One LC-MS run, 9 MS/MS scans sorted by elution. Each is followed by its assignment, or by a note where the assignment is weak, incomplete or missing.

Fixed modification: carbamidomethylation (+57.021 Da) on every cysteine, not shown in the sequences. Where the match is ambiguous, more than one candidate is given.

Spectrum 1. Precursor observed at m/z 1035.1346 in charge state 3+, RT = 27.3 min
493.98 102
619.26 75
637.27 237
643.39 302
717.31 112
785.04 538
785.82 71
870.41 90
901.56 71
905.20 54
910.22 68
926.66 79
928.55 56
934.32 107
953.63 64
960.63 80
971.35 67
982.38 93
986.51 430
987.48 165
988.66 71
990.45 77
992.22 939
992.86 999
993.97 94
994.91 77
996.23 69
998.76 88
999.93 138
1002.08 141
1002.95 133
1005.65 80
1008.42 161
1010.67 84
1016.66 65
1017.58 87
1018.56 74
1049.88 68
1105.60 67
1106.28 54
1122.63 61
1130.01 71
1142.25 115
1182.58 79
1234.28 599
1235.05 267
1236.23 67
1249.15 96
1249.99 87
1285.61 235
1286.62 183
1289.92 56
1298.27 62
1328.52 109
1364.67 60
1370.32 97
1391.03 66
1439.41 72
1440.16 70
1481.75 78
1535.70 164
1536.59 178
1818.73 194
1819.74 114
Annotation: {"717.31": "y7", "986.51": "y10 +P[+15.9949]GV", "493.98": "y10++", "1285.61": "y13 +P[+15.9949]GE", "643.39": "y13++", "785.04": "y16++ +PGE", "870.41": "y18++ +GN", "934.32": "y19++ +Q", "1008.42": "y20++ +F", "1234.28": "y25++", "1298.27": "y27++ +GA", "637.27": "b8", "1364.67": "b15", "1535.70": "b17 +GN", "1818.73": "b20 +PGE", "619.26": "b8-H2O", "987.48": "y10 isotope", "1286.62": "y13 isotope", "1536.59": "b17 isotope", "1819.74": "b20 isotope"}
Peptide candidates:
- GP[+15.9949]P[+15.9949]GPAGAP[+15.9949]GPQGFQGNPGEP[+15.9949]GEP[+15.9949]GVSGPM[+15.9949]GPR: 10%
- GPP[+15.9949]GP[+15.9949]AGAP[+15.9949]GPQGFQGNPGEP[+15.9949]GEP[+15.9949]GVSGPM[+15.9949]GPR: 10%
- GP[+15.9949]P[+15.9949]GPAGAP[+15.9949]GPQGFQGNPGEP[+15.9949]GEP[+15.9949]GVSGP[+15.9949]MGPR: 5%
- GP[+15.9949]P[+15.9949]GPAGAP[+15.9949]GPQGFQGNPGEP[+15.9949]GEP[+15.9949]GVSGPMGP[+15.9949]R: 5%
Positional isomers that this scan does not fully resolve.

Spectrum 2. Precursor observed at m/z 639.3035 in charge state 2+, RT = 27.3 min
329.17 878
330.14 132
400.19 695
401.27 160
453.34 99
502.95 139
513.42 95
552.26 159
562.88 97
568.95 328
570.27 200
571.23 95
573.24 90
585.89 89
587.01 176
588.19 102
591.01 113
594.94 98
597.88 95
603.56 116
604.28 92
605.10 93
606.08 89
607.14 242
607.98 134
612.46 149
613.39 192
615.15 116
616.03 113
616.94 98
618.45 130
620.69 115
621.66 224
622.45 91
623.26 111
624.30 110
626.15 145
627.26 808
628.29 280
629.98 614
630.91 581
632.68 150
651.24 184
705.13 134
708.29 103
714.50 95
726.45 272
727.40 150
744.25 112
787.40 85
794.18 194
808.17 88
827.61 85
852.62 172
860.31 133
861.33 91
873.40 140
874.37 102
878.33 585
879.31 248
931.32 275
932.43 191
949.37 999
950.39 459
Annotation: {"329.17": "y3 +PGR", "400.19": "y4 +A", "513.42": "y5 +L", "570.27": "y6 +G", "627.26": "y7 +G", "726.45": "y8 +V", "873.40": "y9 +M[+15.9949]", "651.24": "b6", "708.29": "b7 +G", "878.33": "b9 +GL", "949.37": "b10 +A", "860.31": "b9-H2O", "931.32": "b10-H2O", "552.26": "b5 or y6-H2O", "629.98": "precursor-H2O++", "401.27": "y4 isotope", "571.23": "y6 isotope", "628.29": "y7 isotope", "727.40": "y8 isotope", "861.33": "b9-H2O isotope", "879.31": "b9 isotope", "932.43": "b10-H2O isotope", "950.39": "b10 isotope"}
Peptide candidates:
- SGEMM[+15.9949]VGGLAPGR: 98%

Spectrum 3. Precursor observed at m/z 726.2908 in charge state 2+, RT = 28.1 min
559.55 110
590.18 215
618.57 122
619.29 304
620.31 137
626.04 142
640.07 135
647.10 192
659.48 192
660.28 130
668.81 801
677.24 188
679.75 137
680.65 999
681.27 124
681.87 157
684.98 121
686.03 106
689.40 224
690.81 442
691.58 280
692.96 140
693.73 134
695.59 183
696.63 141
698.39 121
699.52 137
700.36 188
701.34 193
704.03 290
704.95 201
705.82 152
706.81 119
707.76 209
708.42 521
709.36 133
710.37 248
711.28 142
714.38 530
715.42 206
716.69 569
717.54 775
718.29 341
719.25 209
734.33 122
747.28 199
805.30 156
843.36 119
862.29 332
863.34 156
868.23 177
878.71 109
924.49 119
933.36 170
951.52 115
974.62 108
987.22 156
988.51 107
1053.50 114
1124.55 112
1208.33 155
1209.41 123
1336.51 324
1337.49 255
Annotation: {"677.24": "y5", "734.33": "y6 +G", "805.30": "y7 +A", "862.29": "y8 +G", "933.36": "y9 +A", "590.18": "b5", "718.29": "b7 +GA", "1208.33": "b11", "1336.51": "b12 +Q", "717.54": "precursor-H2O++", "719.25": "b7 isotope", "863.34": "y8 isotope", "1209.41": "b11 isotope", "1337.49": "b12 isotope"}
Peptide candidates:
- EQCTAGAGCCLQP: 99%

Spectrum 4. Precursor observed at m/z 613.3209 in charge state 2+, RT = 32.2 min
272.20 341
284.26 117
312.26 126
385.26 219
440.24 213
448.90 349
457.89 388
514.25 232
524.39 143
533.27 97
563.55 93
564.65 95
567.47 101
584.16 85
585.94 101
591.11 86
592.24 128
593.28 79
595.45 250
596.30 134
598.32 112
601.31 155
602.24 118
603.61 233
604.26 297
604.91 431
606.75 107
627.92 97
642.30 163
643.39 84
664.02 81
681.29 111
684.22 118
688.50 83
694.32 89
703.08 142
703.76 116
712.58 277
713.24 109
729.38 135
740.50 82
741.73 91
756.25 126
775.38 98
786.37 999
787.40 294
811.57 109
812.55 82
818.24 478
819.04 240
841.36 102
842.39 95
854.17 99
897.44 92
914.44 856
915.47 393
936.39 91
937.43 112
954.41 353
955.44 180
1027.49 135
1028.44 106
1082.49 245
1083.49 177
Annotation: {"272.20": "y2 +PR", "385.26": "y3 +L", "514.25": "y4 +E", "642.30": "y5 +Q", "584.16": "b5", "841.36": "b7 +QE", "694.32": "b6-H2O", "936.39": "b8-H2O", "937.43": "b8-NH3 or y8-NH3", "954.41": "y8 or b8", "604.26": "precursor-H2O++", "643.39": "y5 isotope"}
Peptide candidates:
- RDPSQQELPR: 98%

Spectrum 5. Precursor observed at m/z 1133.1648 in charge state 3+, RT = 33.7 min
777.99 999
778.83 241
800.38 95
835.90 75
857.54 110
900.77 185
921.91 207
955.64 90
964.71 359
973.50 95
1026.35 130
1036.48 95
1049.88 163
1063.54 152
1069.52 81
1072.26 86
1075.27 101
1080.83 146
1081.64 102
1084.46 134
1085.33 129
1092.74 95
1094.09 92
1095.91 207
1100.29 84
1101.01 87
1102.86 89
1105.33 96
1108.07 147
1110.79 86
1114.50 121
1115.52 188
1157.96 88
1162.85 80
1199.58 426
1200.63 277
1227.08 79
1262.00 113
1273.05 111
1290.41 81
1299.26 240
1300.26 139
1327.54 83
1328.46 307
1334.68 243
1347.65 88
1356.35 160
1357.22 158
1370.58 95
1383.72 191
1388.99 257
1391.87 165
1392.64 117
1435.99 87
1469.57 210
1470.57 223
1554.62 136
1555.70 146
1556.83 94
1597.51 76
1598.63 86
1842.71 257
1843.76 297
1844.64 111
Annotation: {"973.50": "y9", "1199.58": "y11 +PE", "1328.46": "y12 +E", "1554.62": "y14 +PE", "777.99": "y14++", "964.71": "y18++", "1114.50": "y21++ +EAV", "1157.96": "y22++ +S", "1299.26": "y25++ +PEG", "1327.54": "y26++ +G", "1356.35": "y27++ +G", "1391.87": "y28++ +A", "800.38": "b9", "1026.35": "b11 +PE", "1370.58": "b15", "1469.57": "b16 +V", "1597.51": "b17 +Q", "1842.71": "b20 +SGT", "921.91": "b20++", "1084.46": "y10-H2O", "1200.63": "y11 isotope", "1470.57": "b16 isotope", "1555.70": "y14 isotope", "1598.63": "b17 isotope", "1843.76": "b20 isotope"}
Peptide candidates:
- ASDPDEAGGPEGSEAVQSGTPEEPEPELEAEASK as its M+1 isotope: 85%

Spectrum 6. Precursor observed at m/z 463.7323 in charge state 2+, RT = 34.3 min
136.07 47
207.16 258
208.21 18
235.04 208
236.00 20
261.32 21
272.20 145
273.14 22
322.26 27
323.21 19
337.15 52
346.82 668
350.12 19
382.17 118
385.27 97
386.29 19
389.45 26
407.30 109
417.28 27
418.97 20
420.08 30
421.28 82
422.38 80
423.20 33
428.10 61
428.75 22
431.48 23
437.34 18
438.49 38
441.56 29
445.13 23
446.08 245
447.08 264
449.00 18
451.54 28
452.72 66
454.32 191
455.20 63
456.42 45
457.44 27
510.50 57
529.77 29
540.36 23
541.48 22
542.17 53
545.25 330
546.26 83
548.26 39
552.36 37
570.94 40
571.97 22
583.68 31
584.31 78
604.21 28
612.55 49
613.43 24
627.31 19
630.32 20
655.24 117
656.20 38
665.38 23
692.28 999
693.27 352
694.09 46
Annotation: {"272.20": "y2 +PR", "385.27": "y3 +L", "545.25": "y4 +C", "692.28": "y5 +F", "346.82": "y5++", "235.04": "b2 +AY", "382.17": "b3 +F", "542.17": "b4 +C", "655.24": "b5 +L", "207.16": "a2", "136.07": "Imm-Y", "386.29": "y3 isotope", "546.26": "y4 isotope", "656.20": "b5 isotope", "693.27": "y5 isotope"}
Peptide candidates:
- AYFCLPR: 98%

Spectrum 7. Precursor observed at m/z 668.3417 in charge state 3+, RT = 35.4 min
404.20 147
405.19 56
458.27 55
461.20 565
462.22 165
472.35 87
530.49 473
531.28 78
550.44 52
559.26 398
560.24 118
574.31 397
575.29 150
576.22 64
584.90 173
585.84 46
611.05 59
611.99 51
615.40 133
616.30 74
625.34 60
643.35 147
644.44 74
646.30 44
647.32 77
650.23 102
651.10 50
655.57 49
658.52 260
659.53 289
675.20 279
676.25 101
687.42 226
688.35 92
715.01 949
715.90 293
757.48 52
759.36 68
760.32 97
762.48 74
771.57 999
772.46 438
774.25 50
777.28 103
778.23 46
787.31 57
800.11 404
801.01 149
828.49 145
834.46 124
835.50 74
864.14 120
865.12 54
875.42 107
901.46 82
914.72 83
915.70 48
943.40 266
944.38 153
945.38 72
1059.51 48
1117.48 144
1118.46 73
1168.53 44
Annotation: {"404.20": "y4", "461.20": "y5 +G", "574.31": "y6 +I", "687.42": "y7 +I", "834.46": "y8 +F", "1059.51": "y10 +PQ", "530.49": "y10++", "760.32": "y14++", "875.42": "y16++ +TE", "757.48": "b6", "943.40": "b8 +AD", "472.35": "b8++", "1168.53": "b10 +PQ", "584.90": "b10++", "658.52": "b11++ +F", "715.01": "b12++ +I", "771.57": "b13++ +I", "800.11": "b14++ +G", "864.14": "b16++ +GA", "828.49": "b15++ or b7", "914.72": "b17++ or y17-H2O++", "405.19": "y4 isotope", "462.22": "y5 isotope", "575.29": "y6 isotope", "688.35": "y7 isotope", "835.50": "y8 isotope", "944.38": "b8 isotope"}
Peptide candidates:
- RPTEICADPQFIIGGATR as its M+1 isotope: 80%
- RPTEICADPQ[+0.9840]FIIGGATR: 5%
A deamidated peptide is hard to tell from a heavier isotope of the unmodified one.

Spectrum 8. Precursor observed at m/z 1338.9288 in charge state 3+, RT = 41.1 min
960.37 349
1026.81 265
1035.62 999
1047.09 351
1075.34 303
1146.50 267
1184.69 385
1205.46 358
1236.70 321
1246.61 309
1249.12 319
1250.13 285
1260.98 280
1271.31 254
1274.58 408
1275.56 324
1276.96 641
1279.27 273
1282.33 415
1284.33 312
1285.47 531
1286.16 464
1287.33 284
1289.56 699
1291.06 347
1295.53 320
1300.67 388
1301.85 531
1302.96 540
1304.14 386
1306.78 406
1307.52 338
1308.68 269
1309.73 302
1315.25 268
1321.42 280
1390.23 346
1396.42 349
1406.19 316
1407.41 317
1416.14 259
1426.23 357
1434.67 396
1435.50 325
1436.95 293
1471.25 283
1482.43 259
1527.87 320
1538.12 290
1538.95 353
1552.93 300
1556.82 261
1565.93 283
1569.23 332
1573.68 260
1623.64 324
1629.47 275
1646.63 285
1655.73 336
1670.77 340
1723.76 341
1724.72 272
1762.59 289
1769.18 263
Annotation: {"960.37": "y9", "1075.34": "y10 +D", "1146.50": "y11 +A", "1274.58": "y12 +Q", "1434.67": "y13 +C", "1723.76": "y16 +TST", "1026.81": "y20++", "1236.70": "y24++", "1762.59": "b15", "1291.06": "b24++", "1527.87": "b28++", "1275.56": "y12 isotope", "1435.50": "y13 isotope", "1724.72": "y16 isotope"}
Peptide candidates:
- YLAGSTIYFHCDNGYSLAGAETSTCQADGTWSSPTPK as its M+1 isotope: 75%
- YLAGSTIYFHCDN[+0.9840]GYSLAGAETSTCQADGTWSSPTPK: 15%

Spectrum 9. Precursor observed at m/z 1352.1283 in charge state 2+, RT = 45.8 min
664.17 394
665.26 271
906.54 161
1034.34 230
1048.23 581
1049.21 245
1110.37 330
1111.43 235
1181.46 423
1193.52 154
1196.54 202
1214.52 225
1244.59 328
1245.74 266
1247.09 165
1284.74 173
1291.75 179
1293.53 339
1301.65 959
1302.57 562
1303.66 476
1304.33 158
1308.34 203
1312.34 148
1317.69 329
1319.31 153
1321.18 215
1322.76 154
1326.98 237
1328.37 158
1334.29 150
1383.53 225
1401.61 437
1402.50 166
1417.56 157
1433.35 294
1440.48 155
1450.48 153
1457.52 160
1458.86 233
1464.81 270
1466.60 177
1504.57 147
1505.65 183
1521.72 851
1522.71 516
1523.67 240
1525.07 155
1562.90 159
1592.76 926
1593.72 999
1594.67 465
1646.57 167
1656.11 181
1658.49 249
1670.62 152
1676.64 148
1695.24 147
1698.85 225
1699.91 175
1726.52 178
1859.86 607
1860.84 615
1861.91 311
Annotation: {"664.17": "y5", "1302.57": "y11", "1522.71": "y13 +GY", "1593.72": "y14 +A", "1860.84": "y17 +PAV", "1110.37": "b9", "1181.46": "b10 +A", "1401.61": "b12 +GY", "1505.65": "y13-NH3", "1383.53": "b12-H2O", "1440.48": "b13-H2O", "1111.43": "b9 isotope", "1303.66": "y11 isotope", "1402.50": "b12 isotope", "1523.67": "y13 isotope", "1594.67": "y14 isotope", "1861.91": "y17 isotope"}
Peptide candidates:
- YIYDQCPAVAGYGPIEQ[+0.9840]LPDYNR: 65%
- YIYDQCPAVAGYGPIEQLPDYNR as its M+1 isotope: 10%
- YIYDQCPAVAGYGPIEQLPDYN[+0.9840]R: 10%

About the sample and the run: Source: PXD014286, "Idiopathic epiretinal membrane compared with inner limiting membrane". The origin of the sample is Homo sapiens. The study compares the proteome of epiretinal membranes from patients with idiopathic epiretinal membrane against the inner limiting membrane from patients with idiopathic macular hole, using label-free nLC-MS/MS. Membranes lysed in SDC/DTT/TEAB, filter-aided digestion with trypsin, SDC removed by ethyl acetate extraction; label-free nLC-MS/MS on Orbitrap Fusion with 50 cm C18 column, 60 min gradient, ion-trap CID MS2. The proteins were cleaved with trypsin. Note that the data were acquired on Orbitrap Fusion with CID fragmentation. Fragment masses are of low resolution, good to about 0.5 m/z.